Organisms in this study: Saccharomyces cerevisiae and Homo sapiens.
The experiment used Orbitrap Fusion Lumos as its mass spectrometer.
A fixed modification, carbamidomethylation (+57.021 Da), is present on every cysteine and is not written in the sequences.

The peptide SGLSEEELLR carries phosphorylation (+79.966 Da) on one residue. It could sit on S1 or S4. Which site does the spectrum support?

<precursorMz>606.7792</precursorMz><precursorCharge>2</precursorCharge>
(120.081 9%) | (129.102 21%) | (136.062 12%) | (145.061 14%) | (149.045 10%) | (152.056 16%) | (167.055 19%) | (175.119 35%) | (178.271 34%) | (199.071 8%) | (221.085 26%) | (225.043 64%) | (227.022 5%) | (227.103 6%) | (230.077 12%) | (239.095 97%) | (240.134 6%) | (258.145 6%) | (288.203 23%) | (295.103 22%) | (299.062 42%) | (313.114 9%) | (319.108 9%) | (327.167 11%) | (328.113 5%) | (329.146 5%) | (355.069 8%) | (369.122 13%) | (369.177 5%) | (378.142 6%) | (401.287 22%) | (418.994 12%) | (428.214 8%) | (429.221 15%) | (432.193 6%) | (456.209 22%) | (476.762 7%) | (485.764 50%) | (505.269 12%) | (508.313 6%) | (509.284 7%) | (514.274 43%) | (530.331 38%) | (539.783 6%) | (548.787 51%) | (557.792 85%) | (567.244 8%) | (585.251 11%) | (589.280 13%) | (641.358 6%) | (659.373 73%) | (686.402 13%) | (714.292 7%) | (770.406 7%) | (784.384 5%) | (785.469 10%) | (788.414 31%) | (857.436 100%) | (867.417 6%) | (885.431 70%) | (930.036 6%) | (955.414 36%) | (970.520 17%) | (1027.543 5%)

The modification lies on S4, hence SGLS[+79.9663]EEELLR. With the modification on S4 there is a fit to b2 at 145.061, b3 at 258.145 and y7 at 955.414; with it on S1 there is not.

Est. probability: 0.99
Marked peaks: b2 (145.061), y1 (175.119), b3-H2O (240.134), b3 (258.145), y2 (288.203), b4-H3PO4 (327.167), y3 (401.287), y7-H3PO4^2+ (429.221), b5-H3PO4 (456.209), y8-H3PO4^2+ (485.764), y9-H3PO4^2+ (514.274), y4 (530.331), precursor-H3PO4^2+ (557.792), b6-H3PO4 (585.251), y5-H2O (641.358), y5 (659.373), b7-H3PO4 (714.292), y6-H2O (770.406), y6 (788.414), y7-H3PO4 (857.436), y7 (955.414), y8-H3PO4 (970.520), y9-H3PO4 (1027.543)